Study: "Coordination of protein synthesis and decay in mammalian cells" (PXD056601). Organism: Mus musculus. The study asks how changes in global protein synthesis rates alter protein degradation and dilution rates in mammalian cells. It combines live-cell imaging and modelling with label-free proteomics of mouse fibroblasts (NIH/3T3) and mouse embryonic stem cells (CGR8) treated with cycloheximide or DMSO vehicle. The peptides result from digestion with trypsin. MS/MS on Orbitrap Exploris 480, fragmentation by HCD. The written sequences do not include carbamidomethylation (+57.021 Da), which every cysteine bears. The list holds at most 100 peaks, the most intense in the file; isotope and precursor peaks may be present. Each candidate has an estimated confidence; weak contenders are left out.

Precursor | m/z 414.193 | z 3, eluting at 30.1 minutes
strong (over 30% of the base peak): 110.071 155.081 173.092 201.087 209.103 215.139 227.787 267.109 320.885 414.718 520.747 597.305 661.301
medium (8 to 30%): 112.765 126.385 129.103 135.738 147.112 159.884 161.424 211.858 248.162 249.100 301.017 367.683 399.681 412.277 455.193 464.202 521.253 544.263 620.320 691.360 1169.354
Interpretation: AEIEHHEM(+15.99)TK (confidence 99%)
Theoretical neutral mass: 1239.5554 Da
Matched intensity: 50%
Cleavages seen: 6 of 9
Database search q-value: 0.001
From protein: Protein polybromo-1 (Pbrm1, Q8BSQ9)
Protein positions: 285-294
Organism: Mus musculus
Precursor neutral mass: 1239.557 Da
Residues whose order the peaks leave open: A1-E2, H6-M8
Peak identities:
  147.112 y1
  248.162 y2
  661.301 y5
  399.681 y6(2+)
  464.202 y7(2+)
  520.747 y8(2+)
  201.087 b2
  129.103 y1-H2O
  367.683 y6-CH4SO(2+)
  455.193 y7-H2O(2+)
  173.092 a2
  249.100 EH-H2O internal
  267.109 EH internal
  110.071 H immonium
  521.253 y8(2+)+i